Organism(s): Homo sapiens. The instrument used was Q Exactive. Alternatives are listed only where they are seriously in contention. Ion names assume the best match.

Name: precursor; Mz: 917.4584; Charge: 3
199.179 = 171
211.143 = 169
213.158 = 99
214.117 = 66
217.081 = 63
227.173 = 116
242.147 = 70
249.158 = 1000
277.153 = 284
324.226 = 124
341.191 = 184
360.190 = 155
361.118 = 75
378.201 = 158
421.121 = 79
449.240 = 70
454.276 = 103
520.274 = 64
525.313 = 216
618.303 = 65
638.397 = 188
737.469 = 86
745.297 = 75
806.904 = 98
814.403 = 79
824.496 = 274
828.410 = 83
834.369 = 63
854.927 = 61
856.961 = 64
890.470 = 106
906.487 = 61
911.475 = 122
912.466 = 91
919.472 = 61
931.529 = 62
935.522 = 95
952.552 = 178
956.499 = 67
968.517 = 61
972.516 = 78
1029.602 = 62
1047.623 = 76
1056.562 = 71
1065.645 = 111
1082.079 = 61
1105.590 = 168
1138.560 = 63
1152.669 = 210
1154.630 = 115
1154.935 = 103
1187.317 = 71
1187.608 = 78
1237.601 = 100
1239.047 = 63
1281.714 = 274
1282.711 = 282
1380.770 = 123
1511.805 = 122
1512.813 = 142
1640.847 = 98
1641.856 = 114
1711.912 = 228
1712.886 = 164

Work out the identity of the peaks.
{"341.191": "y3", "454.276": "y4", "525.313": "y5", "638.397": "y6", "737.469": "y7", "824.496": "y8", "952.552": "y9", "1065.645": "y10", "1152.669": "y11", "1281.714": "y12", "1380.770": "y13", "1511.805": "y14", "1640.847": "y15", "1711.912": "y16", "1237.601": "y23 2+", "277.153": "b2", "378.201": "b3", "449.240": "b4", "520.274": "b5", "935.522": "y9-NH3", "1047.623": "y10-H2O", "360.190": "b3-H2O", "249.158": "a2", "213.158": "int. VL", "217.081": "int. ES", "242.147": "int. LQ", "361.118": "int. AC[Carbamidomethyl]E", "421.121": "int. C[Carbamidomethyl]EM", "1282.711": "y12 isotope", "1512.813": "y14 isotope", "1641.856": "y15 isotope"}

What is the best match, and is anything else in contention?
  YITAAC[Carbamidomethyl]EMVAEMVESLQSVLALGHK	0.99

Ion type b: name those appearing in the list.
b2, b3, b4 and b5.

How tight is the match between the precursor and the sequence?
The calculated value is m/z 917.4569, and the resulting error is +1.6 ppm.